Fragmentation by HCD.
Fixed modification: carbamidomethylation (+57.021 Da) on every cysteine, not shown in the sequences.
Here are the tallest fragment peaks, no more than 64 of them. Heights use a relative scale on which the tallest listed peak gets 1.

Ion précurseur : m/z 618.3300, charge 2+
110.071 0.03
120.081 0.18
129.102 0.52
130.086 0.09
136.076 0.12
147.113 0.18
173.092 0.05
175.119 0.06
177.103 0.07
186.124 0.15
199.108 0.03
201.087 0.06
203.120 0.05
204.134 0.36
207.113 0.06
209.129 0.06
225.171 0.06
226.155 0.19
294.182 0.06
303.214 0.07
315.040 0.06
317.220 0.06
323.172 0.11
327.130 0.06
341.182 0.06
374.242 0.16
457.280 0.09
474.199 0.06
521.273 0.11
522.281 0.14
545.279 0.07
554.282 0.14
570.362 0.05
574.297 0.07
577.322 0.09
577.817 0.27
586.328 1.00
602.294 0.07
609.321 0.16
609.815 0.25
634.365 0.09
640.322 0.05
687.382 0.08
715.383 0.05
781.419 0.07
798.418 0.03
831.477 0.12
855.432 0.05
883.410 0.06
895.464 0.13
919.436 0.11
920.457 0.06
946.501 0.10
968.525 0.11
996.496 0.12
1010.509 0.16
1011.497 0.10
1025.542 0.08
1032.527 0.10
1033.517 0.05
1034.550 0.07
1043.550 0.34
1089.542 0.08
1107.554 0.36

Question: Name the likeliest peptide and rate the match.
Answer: KPDNFLM[Oxidation]GLGK
ID confidence: 99%

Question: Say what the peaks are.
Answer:
147.113,y1
204.134,y2
317.220,y3
374.242,y4
521.273,y5
634.365,y6
781.419,y7
895.464,y8
1010.509,y9
1107.554,y10
554.282,y10++
226.155,b2
341.182,b3
602.294,b5
715.383,b6
919.436,b8
1032.527,b9
1089.542,b10
545.279,b10++
129.102,y1-H2O
130.086,y1-NH3
186.124,y2-H2O
457.280,y5-CH4SO
570.362,y6-CH4SO
831.477,y8-CH4SO
946.501,y9-CH4SO
1043.550,y10-CH4SO
522.281,y10-CH4SO++
209.129,b2-NH3
323.172,b3-H2O
798.418,b7-CH4SO
855.432,b8-CH4SO
968.525,b9-CH4SO
1025.542,b10-CH4SO
574.297,a5
687.382,a6
586.328,precursor-CH4SO++
609.321,precursor-H2O++
609.815,precursor-NH3++
327.130,PDN internal
474.199,PDNF internal
120.081,immonium F

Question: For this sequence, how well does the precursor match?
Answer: Theory gives m/z 618.3263; the error is then +6.0 ppm.

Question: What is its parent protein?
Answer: Casein kinase I isoform delta (CSNK1D, P48730), residues 130 to 140 (shared; other genes: 1).

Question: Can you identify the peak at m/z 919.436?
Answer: m/z 919.436 represents b8, namely the first 8 residues (KPDNFLMG), charge 1+.